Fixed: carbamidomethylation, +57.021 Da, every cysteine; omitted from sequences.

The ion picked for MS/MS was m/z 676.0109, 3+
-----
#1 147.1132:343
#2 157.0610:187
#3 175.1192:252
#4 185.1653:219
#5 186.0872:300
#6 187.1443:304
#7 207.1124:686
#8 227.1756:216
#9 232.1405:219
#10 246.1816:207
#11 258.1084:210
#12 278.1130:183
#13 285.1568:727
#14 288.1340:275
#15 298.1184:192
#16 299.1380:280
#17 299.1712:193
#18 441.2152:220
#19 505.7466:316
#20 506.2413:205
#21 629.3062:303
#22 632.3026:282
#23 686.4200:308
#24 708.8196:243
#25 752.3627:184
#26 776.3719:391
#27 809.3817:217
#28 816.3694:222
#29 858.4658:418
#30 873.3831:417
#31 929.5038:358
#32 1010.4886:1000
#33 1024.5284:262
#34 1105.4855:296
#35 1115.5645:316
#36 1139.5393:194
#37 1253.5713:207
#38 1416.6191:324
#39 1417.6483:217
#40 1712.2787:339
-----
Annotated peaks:
mz,ion
175.1192,y1 +R
629.3062,y4 +YYQ
776.3719,y5 +F
1010.4886,y7 +PH
505.7466,y7²⁺
1139.5393,y8 +E
1253.5713,y9 +N
1416.6191,y10 +Y
708.8196,y10²⁺
285.1568,b3 +VGQ
299.1712,GQI internal
Best match: VGQILVYNEPHFYYQR
How sure: confident, 99%
Chemical formula: C96H136N24O25; Theoretical neutral mass: 2025.0108 Da; Mass error: +0.0 ppm; Bond coverage: 8 of 15; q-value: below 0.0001; Species: Drosophila melanogaster; Order not shown by the fragments: V1-Q3, I4-V6, P10-H11, Y13-Q15

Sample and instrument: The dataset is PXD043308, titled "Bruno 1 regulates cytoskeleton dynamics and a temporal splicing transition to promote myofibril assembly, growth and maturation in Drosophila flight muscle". The sample was taken from Drosophila melanogaster. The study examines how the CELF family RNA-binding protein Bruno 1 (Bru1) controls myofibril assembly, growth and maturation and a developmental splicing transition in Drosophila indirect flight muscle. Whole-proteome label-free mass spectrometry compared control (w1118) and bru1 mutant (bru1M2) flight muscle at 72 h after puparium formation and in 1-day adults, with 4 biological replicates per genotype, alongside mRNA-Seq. Sample conditions: material: flight muscle. Cleavage enzyme: trypsin. The measurements used Q Exactive HF as the mass spectrometer and HCD for fragmentation.